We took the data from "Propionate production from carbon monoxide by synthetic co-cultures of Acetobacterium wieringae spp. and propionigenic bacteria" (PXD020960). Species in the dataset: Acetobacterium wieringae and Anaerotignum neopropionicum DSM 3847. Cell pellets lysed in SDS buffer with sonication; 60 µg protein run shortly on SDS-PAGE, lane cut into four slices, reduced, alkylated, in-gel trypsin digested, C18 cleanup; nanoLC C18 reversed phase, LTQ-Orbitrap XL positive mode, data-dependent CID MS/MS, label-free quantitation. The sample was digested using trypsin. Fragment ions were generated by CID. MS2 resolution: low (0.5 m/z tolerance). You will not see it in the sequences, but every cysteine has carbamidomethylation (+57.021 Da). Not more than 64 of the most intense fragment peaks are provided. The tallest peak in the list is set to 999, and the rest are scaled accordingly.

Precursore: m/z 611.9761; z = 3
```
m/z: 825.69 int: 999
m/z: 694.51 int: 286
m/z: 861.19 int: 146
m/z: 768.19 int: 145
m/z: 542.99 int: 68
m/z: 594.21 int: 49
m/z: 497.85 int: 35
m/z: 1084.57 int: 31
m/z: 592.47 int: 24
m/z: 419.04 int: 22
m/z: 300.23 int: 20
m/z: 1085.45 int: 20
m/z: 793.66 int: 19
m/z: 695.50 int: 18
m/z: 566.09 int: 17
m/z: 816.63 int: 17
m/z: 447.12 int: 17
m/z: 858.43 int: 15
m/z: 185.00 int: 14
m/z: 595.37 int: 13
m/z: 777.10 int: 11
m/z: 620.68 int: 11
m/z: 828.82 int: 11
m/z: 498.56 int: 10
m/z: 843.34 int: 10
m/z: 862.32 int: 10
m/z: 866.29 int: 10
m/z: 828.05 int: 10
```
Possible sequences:
1. LADFFGVPEYSM[Oxidation]SVKK | very strong
Chemical formula: C85H128N18O25S
Calculated monoisotopic mass: 1832.9019 Da
Precursor mass error: +2.5 ppm
Explained intensity: 88%
Bonds covered: 7 of 15
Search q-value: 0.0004
Stretches of unproven order: P8-K16
Ion assignments: {"300.23": "b_3", "542.99": "y_9 2+", "592.47": "y_10 2+", "594.21": "b_5", "595.37": "b_5 isotope", "694.51": "y_12 2+", "768.19": "y_13 2+", "825.69": "y_14 2+", "861.19": "y_15 2+", "1084.57": "y_9", "1085.45": "y_9 isotope"}